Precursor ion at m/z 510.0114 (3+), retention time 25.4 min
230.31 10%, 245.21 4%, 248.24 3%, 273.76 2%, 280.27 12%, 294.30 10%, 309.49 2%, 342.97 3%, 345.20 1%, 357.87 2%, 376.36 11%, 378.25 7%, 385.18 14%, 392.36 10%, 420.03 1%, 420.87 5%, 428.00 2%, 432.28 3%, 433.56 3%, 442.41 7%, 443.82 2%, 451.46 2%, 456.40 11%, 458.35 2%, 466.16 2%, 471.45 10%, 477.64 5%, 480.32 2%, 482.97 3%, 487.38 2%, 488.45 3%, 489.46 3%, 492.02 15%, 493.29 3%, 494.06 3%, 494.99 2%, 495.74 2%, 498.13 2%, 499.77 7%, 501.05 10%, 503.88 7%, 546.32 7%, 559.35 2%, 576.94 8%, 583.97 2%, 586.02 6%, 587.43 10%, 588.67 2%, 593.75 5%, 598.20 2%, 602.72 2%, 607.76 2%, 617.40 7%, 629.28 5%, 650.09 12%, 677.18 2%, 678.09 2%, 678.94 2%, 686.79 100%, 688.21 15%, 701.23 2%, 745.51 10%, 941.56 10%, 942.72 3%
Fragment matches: {"492.02": "b(6)++", "385.18": "b(7)+++", "376.36": "y(1)", "456.40": "b(5)++", "230.31": "y(4)+++", "941.56": "y(7)", "392.36": "b(3)++", "745.51": "y(5)", "587.43": "b(1)", "294.30": "b(1)++", "471.45": "y(7)++", "576.94": "b(7)++", "617.40": "y(3)", "546.32": "y(2)", "420.87": "b(4)++", "942.72": "y(7) iso1"}
Suggested sequence: (tmt)-K(tmt)PVGAAK(ac)K(tmt)
Match confidence: 99%
Chemical formula: C62[13C]12H129N14[15N]3O16
Precursor mass error: +0.4 ppm
Backbone bonds with an ion: 6 of 7
Taxon: Homo sapiens
Observed mass: 1527.012 Da

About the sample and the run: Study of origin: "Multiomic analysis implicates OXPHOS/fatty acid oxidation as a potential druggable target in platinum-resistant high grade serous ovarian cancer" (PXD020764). The sample was obtained from Homo sapiens. Digested with trypsin. Instrument: Orbitrap Fusion; fragmentation: CID. Fragment m/z values are accurate only to about 0.5.